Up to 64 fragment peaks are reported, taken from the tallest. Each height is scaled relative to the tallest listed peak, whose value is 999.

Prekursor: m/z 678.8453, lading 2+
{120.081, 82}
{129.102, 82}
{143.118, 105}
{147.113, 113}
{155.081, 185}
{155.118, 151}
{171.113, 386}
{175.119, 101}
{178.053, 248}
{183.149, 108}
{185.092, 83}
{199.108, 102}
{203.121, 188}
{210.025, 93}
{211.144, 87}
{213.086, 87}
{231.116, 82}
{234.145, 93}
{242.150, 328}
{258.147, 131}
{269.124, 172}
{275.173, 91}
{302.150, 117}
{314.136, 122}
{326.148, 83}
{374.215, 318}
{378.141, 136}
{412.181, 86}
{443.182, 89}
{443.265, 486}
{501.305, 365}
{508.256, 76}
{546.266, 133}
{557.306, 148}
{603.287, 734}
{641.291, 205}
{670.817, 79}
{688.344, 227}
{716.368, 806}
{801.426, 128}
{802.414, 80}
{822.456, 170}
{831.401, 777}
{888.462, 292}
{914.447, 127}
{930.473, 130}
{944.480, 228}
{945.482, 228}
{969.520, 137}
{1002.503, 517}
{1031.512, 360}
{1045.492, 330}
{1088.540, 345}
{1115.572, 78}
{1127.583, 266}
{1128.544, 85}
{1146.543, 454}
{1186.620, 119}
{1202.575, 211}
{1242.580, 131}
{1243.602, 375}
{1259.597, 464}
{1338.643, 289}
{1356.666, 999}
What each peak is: y1-H2O = 129.102, y1 = 147.113, a2 = 183.149, b2 = 211.144, y2-NH3 = 258.147, y2 = 275.173, int PTD = 314.136, y4 = 443.265, y5 = 557.306, y6 = 688.344, y7 = 801.426, b8 = 914.447, y8 = 930.473, y9 = 1045.492, y10-H2O = 1128.544, y10 = 1146.543, y11 = 1243.602
ID: LPTDELMNPAQK
Conf.: secure
Other contenders: none
Molecular formula: C58H97N15O20S
Calculated mass: 1355.6755 Da
Bonds covered: 10 of 11
Protein's organism: Mus musculus
Observed mass: 1355.676 Da
Residues the ladder does not order: P9-A10

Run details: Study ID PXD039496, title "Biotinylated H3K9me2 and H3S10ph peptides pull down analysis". The material is from Mus musculus. Mouse spermatogonial stem cells were differentiated in vitro for 48 h by co-culture with testicular somatic cells, and lysates were used for pull-down with biotinylated histone H3 peptides. Unmodified H3, H3K9me2 and H3S10ph peptide baits (three replicates each) were compared to identify modification-specific binding proteins. Recorded for this sample: strain: EGFP-SSC cell line; material: spermatogonial stem cell lysate; treatment: H3K9me2 peptide bait; time: 48 h differentiation co-culture; extract: biotin-streptavidin peptide pull-down, on-bead digest. enzyme=trypsin. Spectra were acquired on Orbitrap Fusion Lumos. Fragment m/z values are singly charged equivalents where a charge could be assigned, and as recorded otherwise.